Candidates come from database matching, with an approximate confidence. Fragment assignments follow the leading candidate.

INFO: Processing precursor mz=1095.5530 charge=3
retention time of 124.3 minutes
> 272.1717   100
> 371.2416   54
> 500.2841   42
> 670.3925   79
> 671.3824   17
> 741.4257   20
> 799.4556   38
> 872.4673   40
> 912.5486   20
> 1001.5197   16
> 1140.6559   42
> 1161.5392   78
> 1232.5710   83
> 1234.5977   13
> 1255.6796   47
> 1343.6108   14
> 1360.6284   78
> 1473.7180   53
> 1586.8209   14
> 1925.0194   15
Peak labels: y2 272.1717, y3 371.2416, y4 500.2841, y6 670.3925, y7 741.4257, y8 872.4673, y9 1001.5197, y10 1161.5392, y11 1232.5710, y12 1360.6284, y13 1473.7180, y14 1586.8209, b7 799.4556, b8 912.5486, b10 1140.6559, b11 1255.6796, b17 1925.0194, y12-NH3 1343.6108, y22-H2O^2+ 1234.5977
Assignment: IKIDDTIIEVDPNMTLIQAC(cam)EMAGIEVPR
Confidence in the match: 0.99
PTMs: carbamidomethylation on C20
Formula: C141H238N36O47S3
Precursor mass error: -4.0 ppm
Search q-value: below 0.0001
Organism: Paracoccus denitrificans
Order not fixed by the main ion series: I1-I7, E9-V10, P12-T15, G24-I25, P28-R29

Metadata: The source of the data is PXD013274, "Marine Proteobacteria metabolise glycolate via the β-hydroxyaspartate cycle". Origin (species): Paracoccus denitrificans PD1222. Digestion: trypsin. Acquired on Q Exactive.